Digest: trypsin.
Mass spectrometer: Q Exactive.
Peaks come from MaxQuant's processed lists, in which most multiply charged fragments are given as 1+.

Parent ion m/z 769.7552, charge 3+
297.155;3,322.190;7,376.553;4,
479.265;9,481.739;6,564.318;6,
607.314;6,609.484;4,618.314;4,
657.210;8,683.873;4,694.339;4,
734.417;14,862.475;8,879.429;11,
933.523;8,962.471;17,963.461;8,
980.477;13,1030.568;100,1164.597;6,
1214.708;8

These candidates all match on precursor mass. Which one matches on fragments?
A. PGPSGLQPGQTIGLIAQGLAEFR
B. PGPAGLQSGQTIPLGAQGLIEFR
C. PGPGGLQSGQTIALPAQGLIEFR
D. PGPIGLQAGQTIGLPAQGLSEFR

Selected: C, PGPGGLQSGQTIALPAQGLIEFR. The number of matched b and y ions is 1 for A, 5 for B, 13 for C and 2 for D.

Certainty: very strong, 99%
What each peak is: 297.155 int. PAQ, 322.190 y2, 479.265 b6, 564.318 y4, 607.314 b7, 694.339 b8, 734.417 y6, 862.475 y7, 879.429 b10, 933.523 y8, 962.471 b11-18, 963.461 b11-17, 980.477 b11, 1030.568 y9, 1164.597 b13, 1214.708 y11